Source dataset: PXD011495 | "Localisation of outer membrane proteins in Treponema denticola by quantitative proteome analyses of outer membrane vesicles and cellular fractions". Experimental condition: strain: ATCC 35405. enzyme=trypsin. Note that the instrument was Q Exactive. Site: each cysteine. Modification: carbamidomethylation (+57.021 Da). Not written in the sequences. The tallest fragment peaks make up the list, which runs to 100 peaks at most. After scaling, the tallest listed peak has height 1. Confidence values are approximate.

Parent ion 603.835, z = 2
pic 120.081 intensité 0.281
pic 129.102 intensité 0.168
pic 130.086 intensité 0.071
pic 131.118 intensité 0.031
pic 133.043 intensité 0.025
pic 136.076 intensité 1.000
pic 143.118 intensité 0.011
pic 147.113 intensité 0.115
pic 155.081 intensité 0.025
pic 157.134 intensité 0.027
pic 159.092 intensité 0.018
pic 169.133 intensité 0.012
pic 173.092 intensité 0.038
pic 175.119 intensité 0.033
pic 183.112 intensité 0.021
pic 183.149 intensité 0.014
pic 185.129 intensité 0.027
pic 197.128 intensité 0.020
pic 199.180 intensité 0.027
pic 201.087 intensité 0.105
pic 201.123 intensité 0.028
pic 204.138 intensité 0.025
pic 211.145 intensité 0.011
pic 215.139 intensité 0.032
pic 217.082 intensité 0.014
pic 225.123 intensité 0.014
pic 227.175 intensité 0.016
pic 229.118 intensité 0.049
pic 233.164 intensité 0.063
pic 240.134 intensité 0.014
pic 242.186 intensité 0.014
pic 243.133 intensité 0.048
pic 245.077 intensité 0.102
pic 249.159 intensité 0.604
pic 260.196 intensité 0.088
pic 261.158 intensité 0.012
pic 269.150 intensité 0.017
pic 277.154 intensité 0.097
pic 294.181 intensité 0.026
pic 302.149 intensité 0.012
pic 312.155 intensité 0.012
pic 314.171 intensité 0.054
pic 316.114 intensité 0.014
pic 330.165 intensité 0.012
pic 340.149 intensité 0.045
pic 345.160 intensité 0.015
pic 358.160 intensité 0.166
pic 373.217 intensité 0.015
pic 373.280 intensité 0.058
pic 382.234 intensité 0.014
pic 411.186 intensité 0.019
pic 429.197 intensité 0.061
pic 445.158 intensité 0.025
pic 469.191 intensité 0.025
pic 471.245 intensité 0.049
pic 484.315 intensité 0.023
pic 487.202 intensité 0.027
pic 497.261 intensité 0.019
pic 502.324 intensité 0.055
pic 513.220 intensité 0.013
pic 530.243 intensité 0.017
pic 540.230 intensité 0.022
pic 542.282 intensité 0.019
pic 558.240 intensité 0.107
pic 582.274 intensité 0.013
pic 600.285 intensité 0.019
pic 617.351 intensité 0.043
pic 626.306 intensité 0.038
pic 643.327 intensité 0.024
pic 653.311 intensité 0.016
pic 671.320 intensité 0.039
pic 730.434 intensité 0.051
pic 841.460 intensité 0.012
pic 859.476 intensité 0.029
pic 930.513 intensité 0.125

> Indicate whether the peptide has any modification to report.
None.

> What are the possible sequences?
YIAELDELLK
Assignment confidence: 99%

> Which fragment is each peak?
136.08,immonium Y
249.16,a(2)
129.10,y(1)-H2O
358.16,ELD internal
930.51,y(8)
147.11,y(1)
201.09,AE internal
245.08,DE internal
277.15,b(2)
260.20,y(2)
130.09,y(1)-NH3
429.20,AELD internal
373.28,y(3)
502.32,y(4)
314.17,IAE internal
730.43,y(6)
471.25,LDEL internal
229.12,LD internal
243.13,EL internal
340.15,ELD-H2O internal
617.35,y(5)
173.09,AE-CO internal
215.14,EL-CO internal
859.48,y(7)
201.12,LD-CO internal
185.13,IA internal
487.20,ELDE internal
199.18,LL-CO internal
157.13,IA-CO internal
484.32,y(4)-H2O
227.18,LL internal
242.19,y(2)-H2O
225.12,EL-H2O internal
217.08,DE-CO internal
841.46,y(7)-H2O

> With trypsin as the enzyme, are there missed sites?
It has none.

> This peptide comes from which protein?
ABC transporter, substrate-binding protein, putative (TDE_2226, Q73KJ2), residues 197 to 206.

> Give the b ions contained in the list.
b2.

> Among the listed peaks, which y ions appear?
y1, y2, y3, y4, y5, y6, y7 and y8.